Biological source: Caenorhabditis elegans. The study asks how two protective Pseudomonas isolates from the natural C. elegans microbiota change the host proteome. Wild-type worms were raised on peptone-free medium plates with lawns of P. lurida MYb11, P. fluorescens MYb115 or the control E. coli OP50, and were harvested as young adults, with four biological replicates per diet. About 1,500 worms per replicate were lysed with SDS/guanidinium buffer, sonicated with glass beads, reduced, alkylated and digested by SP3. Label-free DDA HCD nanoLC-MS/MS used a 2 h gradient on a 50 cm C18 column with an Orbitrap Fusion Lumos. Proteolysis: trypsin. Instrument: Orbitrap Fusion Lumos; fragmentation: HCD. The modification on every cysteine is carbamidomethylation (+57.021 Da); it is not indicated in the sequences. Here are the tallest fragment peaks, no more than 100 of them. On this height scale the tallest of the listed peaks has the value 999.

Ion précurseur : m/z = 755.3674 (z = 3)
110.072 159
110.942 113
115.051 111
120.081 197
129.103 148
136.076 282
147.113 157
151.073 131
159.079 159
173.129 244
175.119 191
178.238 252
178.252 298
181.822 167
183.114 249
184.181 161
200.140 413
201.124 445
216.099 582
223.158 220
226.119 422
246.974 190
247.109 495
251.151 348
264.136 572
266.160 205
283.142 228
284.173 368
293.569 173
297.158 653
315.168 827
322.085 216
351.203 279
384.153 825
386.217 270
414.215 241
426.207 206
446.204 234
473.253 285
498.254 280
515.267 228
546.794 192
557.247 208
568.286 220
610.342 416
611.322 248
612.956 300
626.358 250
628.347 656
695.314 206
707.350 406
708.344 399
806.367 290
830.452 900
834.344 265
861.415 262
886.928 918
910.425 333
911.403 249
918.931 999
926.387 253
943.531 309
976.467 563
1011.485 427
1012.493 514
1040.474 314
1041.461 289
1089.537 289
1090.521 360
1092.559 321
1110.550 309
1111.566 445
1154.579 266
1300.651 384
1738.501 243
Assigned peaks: 918.931 is y15 2+, 886.928 is y15-CH4SO 2+, 315.168 is b3, 297.158 is b3-H2O, 201.124 is b2, 910.425 is y15-NH3 2+, 1092.559 is y9, 806.367 is y13 2+, 351.203 is y3, 183.114 is b2-H2O, 173.129 is a2, 120.081 is imm F, 546.794 is y9 2+, 147.113 is y1, 129.103 is y1-H2O
Interpretation: VTNLPQEM[Oxidation]NEDELRDLFGK [probable]
Modifications: oxidation on M8
Formula: C96H154N26O35S
Precursor mass error: +0.6 ppm
Intensity explained: 25%
Bond coverage: 7 of 18
Source protein: Eukaryotic translation initiation factor 3 subunit G (eif-3.G, Q19706)
Position in protein: 186-204
Species: Caenorhabditis elegans
Precursor neutral mass: 2263.080 Da
Residues the ladder does not order: V1-T2, P5-Q6, E7-E10, D11-L16, F17-G18
Probable second peptide in the scan: HLYTLPGNDVINAM[Oxidation]SFSPNR/3 at m/z 754.70, with 175.119 is y1, 251.151 is b2, 386.217 is y3, 414.215 is b3, 628.347 is b5, 707.350 is y6, 1011.485 is b9